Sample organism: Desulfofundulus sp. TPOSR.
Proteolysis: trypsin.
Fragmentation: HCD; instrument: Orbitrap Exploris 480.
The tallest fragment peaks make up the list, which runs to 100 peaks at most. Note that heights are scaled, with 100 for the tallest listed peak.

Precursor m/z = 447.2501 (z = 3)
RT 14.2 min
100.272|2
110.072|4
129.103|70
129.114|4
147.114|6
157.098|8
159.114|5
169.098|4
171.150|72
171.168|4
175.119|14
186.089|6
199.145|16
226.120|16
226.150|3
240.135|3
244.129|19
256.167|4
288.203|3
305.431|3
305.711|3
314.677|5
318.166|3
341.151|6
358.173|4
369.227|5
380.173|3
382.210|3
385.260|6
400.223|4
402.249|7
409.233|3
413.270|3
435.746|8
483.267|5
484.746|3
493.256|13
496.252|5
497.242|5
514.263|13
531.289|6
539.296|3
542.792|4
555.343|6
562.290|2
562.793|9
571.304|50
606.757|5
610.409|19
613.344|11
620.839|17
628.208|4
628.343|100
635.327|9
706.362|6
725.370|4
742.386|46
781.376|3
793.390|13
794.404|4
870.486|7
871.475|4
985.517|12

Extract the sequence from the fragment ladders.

The 3+ precursor ion, m/z 447.2501, has neutral mass 1338.728 Da.

Take water plus a proton (19.018) as the start and read the y series from the C-terminus:
y1 175.119: +156.101 = R
y2 288.203: +113.084 = L/I
y3 402.249: +114.046 = N
y4 531.289: +129.040 = E
y5 628.343: +97.054 = P
y6 742.386: +114.043 = N
y7 870.486: +128.100 = K
y8 985.517: +115.031 = D
Remainder from the last y ion to MH+: 354.22 = an unread stretch

b ladder, read from the N-terminal end, beginning with a proton (1.007):
b2 199.145: +198.138 = maybe V + V
b3 256.167: +57.022 = G

Joining the ladders at b 256.167 and y 985.517: 99.06 = V

That gives [198.138]GVDKNPENLR; these steps do not settle the rest. L = Leu or Ile.

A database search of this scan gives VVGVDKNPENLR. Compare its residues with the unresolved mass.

VV accounts for the 198.138 gap (calc. 198.137).
Whole peptide: calculated 1338.726 Da, measured 1338.728.

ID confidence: high, 99%
What each peak is: {"internal VG-CO": 129.103, "Imm-R": 129.114, "internal VG": 157.098, "a2": 171.150, "y1": 175.119, "b2": 199.145, "internal DK": 244.129, "b3": 256.167, "y2": 288.203, "y5++": 314.677, "internal DKN": 358.173, "internal GVDK": 400.223, "y3": 402.249, "y7++": 435.746, "y8-NH3++": 484.746, "y8++": 493.256, "y4-NH3": 514.263, "y4": 531.289, "y9++": 542.792, "y10-H2O++": 562.290, "y10-NH3++": 562.793, "y10++": 571.304, "y11++": 620.839, "y5": 628.343, "y6-NH3": 725.370, "y6": 742.386, "y7": 870.486, "y8": 985.517}